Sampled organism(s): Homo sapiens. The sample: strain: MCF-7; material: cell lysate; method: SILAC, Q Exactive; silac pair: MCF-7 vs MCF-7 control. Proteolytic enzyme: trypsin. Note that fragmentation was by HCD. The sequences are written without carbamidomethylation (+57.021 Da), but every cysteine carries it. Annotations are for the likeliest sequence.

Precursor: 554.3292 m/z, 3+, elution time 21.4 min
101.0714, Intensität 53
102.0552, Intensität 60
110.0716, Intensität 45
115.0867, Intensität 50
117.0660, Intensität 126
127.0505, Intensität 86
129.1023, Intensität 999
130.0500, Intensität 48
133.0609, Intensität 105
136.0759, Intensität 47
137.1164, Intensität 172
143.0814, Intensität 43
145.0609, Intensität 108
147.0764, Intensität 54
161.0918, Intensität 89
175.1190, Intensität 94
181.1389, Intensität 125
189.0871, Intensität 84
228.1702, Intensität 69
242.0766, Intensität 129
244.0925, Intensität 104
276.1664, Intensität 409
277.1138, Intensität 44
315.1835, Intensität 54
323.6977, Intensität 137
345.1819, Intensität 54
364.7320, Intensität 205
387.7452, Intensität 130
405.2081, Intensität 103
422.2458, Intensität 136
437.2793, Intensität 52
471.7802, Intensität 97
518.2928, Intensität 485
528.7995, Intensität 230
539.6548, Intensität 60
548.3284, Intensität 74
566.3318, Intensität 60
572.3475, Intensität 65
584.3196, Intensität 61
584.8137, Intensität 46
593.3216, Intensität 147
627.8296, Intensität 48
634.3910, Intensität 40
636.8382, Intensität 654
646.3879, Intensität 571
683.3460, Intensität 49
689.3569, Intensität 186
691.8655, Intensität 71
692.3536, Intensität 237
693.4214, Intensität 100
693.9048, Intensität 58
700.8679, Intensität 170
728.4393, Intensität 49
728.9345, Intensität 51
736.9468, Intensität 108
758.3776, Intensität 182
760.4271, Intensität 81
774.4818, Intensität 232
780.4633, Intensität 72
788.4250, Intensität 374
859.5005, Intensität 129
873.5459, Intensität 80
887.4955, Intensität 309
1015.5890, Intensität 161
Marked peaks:
646.3879: y5
518.2928: y4
276.1664: y2
788.4250: b8
887.4955: b9
774.4818: y6
689.3569: b7
1015.5890: b10
323.6977: y5(2+)
387.7452: y6(2+)
859.5005: a9
736.9468: y13(2+)
405.2081: y3
175.1190: y1
161.0918: a2
189.0871: b2
760.4271: a8
873.5459: y7
548.3284: precursor-18(3+)
780.4633: y14(2+)
228.1702: int. VK
572.3475: b11(2+)
102.0552: immonium E
345.1819: b7(2+)
315.1835: y5-17(2+)
437.2793: y7(2+)
728.9345: y13-17(2+) 13C
728.4393: y13-17(2+)
Shortlist:
- TSSSRAVVVKKIETR [secure]
Theoretical neutral mass: 1659.9632 Da; Error: +1.6 ppm; Cleavages seen: 10 of 14; Source protein: Keratin, type II cytoskeletal 8 (KRT8, P05787); Position in protein: 455-469; Neutral mass: 1659.966 Da; Order not shown by the fragments: S3-V7